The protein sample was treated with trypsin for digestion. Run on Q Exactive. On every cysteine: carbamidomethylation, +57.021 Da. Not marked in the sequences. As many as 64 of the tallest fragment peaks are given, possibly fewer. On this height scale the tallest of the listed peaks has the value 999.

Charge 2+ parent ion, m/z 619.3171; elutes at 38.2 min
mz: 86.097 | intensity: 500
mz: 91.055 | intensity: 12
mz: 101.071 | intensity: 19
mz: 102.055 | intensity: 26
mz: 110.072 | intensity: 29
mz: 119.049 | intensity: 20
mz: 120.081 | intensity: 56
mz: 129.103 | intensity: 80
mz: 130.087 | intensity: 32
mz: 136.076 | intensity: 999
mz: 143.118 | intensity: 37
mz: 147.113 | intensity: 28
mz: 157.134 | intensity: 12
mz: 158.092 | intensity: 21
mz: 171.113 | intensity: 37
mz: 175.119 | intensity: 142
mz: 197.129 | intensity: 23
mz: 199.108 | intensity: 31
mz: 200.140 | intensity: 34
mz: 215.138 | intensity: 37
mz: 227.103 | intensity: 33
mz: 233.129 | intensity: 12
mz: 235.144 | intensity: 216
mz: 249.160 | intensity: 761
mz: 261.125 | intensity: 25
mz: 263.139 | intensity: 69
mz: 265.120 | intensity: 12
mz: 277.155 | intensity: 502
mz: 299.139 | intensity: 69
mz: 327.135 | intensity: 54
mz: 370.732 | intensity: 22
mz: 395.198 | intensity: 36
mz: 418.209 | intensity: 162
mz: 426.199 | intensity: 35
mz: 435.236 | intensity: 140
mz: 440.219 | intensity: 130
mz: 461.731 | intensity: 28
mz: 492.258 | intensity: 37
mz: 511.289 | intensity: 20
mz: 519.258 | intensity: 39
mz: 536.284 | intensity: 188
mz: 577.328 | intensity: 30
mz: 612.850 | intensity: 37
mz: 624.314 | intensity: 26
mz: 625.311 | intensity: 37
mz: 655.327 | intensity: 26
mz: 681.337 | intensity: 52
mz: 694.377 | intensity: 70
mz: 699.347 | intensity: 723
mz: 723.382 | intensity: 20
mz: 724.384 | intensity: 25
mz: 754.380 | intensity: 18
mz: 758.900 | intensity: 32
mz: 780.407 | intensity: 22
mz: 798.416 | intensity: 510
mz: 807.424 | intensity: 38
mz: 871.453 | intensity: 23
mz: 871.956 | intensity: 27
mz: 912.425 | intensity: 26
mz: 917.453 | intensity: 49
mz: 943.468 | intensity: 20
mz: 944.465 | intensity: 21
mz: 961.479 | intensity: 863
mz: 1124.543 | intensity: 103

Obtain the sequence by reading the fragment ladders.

The precursor has m/z 619.3171 and charge 2+, which gives a neutral mass of 1236.620 Da.

Beginning at water plus a proton (19.018), read the y ions from the C-terminus:
y1 175.119: +156.101 = R
y3 435.236: +260.117 = a gap that fits L/I + M(+15.99), or P + Y (order open)
y4 536.284: +101.048 = T
y5 699.347: +163.063 = Y
y6 798.416: +99.069 = V
y7 961.479: +163.063 = Y
y8 1124.543: +163.064 = Y
MH+ exceeds the last y ion by 113.08, corresponding to L/I

b fragments, read from the N-terminus, starting with one proton (1.007):
b2 277.155: +276.148 = a gap that fits L/I + Y (order open)
b3 440.219: +163.064 = Y

Partial sequence: LYYVYT[gap 260.117]R. Read L as L or I.

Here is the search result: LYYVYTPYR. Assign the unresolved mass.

PY accounts for the 260.117 gap (calc. 260.116).
The whole peptide comes to 1236.618 Da, against 1236.620 measured.

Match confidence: 99%
Peak annotations:
imm L/I	86.097
imm Y	136.076
y1-NH3	158.092
int(TP-CO)	171.113
y1	175.119
int(TP)	199.108
int(PY-CO)	233.129
int(YV-CO)	235.144
a2	249.160
int(PY)	261.125
int(YV)	263.139
int(YT)	265.120
b2	277.155
int(YY-CO)	299.139
int(YY)	327.135
y3-NH3	418.209
y3	435.236
b3	440.219
y4-NH3	519.258
y4	536.284
y5-H2O	681.337
y5	699.347
y6-H2O	780.407
y6	798.416
y7-H2O	943.468
y7-H2O iso1	944.465
y7	961.479
y8	1124.543